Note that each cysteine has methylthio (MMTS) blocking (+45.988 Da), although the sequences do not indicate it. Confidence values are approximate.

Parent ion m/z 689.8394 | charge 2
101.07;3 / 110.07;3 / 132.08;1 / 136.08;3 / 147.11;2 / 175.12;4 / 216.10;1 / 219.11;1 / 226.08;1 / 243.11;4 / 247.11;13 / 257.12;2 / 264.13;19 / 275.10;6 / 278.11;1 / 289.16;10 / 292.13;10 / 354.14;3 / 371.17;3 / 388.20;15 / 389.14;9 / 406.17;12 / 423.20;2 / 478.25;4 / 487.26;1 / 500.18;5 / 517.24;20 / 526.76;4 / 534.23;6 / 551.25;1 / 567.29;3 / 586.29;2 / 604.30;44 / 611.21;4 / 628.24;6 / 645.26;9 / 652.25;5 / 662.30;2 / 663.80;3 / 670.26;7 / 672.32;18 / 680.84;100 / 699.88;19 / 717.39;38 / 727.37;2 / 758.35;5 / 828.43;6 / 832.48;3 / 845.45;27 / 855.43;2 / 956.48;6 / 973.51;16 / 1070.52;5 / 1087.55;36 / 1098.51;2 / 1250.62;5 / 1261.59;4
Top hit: QYNQQLSEVNR
Confidence in the match: 99%
Other candidates: none close
Chemical formula: C57H91N19O21
Monoisotopic mass: 1377.6637 Da
Intensity explained: 70%
Bond coverage: 8 of 10
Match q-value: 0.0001
From protein: Uncharacterized protein (POCTA_138.1.T0070330, A0A8S1SA71)
Protein positions: 113-123
Order not shown by the fragments: S7-V9
Peak labels:
prec-H2O^2	680.84
y5	604.30
y6	717.39
y9	1087.55
y7	845.45
a2	264.13
y8	973.51
b3	406.17
y2	289.16
b2	292.13
b5-NH3	645.26
b2-NH3	275.10
b4	534.23
y8-NH3	956.48
y7-NH3	828.43
y10	1250.62
y9-NH3	1070.52
b6-NH3	758.35
y1	175.12
int(NQ)	243.11
y8-H2O^2	478.25
a1	101.07
imm(Y)	136.08
y5-H2O	586.29
int(QQ)	257.12
b5	662.30
int(YN)	278.11
y8^2	487.26

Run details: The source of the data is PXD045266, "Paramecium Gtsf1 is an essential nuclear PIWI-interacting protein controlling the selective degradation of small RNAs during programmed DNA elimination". The sample material stems from Paramecium triaurelia. The sample: strain: 51; material: whole cells; time: about 1.5 h before onset of autogamy; extract: anti-FLAG immunoprecipitation. The peptides result from digestion with trypsin. Acquisition was done on LTQ Orbitrap Elite.